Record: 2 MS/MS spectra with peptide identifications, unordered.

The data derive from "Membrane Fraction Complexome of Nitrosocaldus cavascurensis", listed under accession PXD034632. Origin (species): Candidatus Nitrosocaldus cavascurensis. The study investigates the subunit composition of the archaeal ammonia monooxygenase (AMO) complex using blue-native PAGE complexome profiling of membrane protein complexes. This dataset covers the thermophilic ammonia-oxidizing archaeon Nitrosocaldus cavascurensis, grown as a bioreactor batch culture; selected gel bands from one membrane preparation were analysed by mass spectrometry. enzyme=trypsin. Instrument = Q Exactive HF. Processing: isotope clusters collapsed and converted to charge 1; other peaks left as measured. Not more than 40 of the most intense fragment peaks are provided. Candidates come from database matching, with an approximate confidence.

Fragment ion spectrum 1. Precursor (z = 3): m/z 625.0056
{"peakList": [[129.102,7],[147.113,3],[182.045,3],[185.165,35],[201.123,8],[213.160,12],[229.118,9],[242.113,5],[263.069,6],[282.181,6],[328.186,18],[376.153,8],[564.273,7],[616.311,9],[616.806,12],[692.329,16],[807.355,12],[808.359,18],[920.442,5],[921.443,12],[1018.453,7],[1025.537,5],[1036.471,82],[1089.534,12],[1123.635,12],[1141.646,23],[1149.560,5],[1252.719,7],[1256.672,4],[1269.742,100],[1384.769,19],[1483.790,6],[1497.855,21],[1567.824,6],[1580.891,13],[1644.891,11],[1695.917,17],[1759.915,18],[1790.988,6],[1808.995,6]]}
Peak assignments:
mz,ion
129.102,y1-H2O
147.113,y1
201.123,a2
229.118,b2
282.181,int PAL
376.153,b3
1252.719,y11-NH3
1269.742,y11
1384.769,y12
1497.855,y13
1580.891,y14-CH4SO
1644.891,y14
1695.917,y15-CH4SO
1759.915,y15
Best match: IDM[+15.9949]IDPALLRPGRFDK - 0.90
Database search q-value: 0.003
Order not fixed by the main ion series: P6-D15

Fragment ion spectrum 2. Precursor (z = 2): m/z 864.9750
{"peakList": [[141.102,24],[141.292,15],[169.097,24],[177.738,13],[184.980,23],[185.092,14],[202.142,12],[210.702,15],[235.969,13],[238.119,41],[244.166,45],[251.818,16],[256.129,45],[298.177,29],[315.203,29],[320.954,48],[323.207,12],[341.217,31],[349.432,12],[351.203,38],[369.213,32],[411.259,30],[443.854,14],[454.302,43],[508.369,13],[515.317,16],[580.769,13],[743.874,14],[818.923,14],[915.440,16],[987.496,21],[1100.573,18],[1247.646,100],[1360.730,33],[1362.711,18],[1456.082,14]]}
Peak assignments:
mz,ion
141.102,a2
169.097,b2
185.092,int PS
238.119,b3-H2O
244.166,y2
256.129,b3
298.177,y3-NH3
315.203,y3
341.217,a4
351.203,b4-H2O
369.213,b4
411.259,y4-NH3
515.317,y5
987.496,y9
1100.573,y10
1247.646,y11
1360.730,y12
Best match: APSIIFIDEIDSIAPK - 0.99
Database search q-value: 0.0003
Order not fixed by the main ion series: A1-P2, D8-D11, S12-I13, P15-K16